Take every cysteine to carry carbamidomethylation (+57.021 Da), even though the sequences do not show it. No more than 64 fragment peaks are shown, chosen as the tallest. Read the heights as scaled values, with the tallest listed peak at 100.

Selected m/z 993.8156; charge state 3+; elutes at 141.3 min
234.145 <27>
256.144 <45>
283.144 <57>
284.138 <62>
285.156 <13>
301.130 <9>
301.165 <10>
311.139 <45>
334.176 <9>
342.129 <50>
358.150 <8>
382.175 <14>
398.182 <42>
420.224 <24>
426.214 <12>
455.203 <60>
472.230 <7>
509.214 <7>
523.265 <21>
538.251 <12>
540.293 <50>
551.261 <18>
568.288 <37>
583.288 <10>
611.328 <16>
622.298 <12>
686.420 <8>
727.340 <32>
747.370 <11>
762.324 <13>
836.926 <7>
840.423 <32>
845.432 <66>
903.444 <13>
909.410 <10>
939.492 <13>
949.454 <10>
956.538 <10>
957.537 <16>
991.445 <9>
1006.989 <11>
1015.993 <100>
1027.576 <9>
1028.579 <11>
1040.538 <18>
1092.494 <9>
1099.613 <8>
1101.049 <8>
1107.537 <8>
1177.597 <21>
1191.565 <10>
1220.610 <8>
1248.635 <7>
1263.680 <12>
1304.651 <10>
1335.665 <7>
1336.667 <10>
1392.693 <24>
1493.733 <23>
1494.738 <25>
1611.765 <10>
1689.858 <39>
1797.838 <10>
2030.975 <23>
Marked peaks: 234.15 (y2); 256.14 (PW-CO internal); 283.14 (a2); 284.14 (PW internal); 285.16 (NGI internal); 301.13 (WN internal); 311.14 (b2); 342.13 (PED internal); 358.15 (WNG internal); 382.18 (b3); 398.18 (PWN internal); 420.22 (y3); 455.20 (PWNG internal); 538.25 (PEDPV internal); 568.29 (PWNGI internal); 583.29 (y4); 727.34 (y6); 747.37 (y14^2+); 762.32 (b6-NH3); 836.93 (y16-NH3^2+); 840.42 (y7); 845.43 (y16^2+); 939.49 (y8); 949.45 (b8); 1006.99 (y19-H2O^2+); 1015.99 (y19^2+); 1040.54 (y9); 1101.05 (y21^2+); 1177.60 (y10); 1248.64 (y11); 1335.67 (y12); 1336.67 (y12 isotope); 1392.69 (y13); 1493.73 (y14); 1494.74 (y14 isotope); 1689.86 (y16); 2030.98 (y19)
Best match: YFAPWNGIPEDPVTGSAHTVLGSYWSK, probability 0.99
Modifications: none
Elemental formula: C140H195N33O40
Monoisotopic mass: 2978.4239 Da
Species: Sparus aurata
Measured neutral mass: 2978.425 Da
Order taken from the database: Y1-F2, P4-N6, G7-I8, P9-D11, P12-V13, G22-S23, S26-K27

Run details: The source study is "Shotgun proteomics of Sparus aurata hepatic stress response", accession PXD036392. Sample organism: Sparus aurata. Conditions of this sample: material: liver; trial: net handling; time: 45 days. Proteolysis: trypsin. The instrument in this experiment was Q Exactive.